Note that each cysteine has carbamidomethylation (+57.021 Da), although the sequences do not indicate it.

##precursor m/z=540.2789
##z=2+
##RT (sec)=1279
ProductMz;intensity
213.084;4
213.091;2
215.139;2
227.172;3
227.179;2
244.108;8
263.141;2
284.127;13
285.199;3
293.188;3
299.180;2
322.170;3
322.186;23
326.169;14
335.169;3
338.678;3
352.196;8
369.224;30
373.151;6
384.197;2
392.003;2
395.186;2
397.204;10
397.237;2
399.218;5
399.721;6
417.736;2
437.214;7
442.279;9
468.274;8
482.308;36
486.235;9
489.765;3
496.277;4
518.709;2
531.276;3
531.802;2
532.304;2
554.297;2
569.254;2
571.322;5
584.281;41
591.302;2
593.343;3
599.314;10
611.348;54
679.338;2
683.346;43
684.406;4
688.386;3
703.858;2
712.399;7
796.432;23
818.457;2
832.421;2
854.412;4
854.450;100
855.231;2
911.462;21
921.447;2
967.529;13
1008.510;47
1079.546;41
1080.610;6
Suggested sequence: APDLVFDFR, probability 50%; or APDIVFDFR, probability 50%
The I/L forms fit the peaks equally well.
Precursor neutral mass: 1078.543 Da
Ions assigned (best match):
284.127,b3
322.186,y2
326.169,int(PDL)
397.204,b4
437.214,y3
496.277,b5
531.276,precursor-18^2
584.281,y4
683.346,y5
796.432,y6
911.462,y7
1008.510,y8
1079.546,precursor

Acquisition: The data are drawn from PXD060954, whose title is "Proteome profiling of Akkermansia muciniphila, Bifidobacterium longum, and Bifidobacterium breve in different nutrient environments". Derived from Akkermansia muciniphila ATCC BAA-835. Enzyme used for proteolysis: trypsin. The instrument used was timsTOF Pro.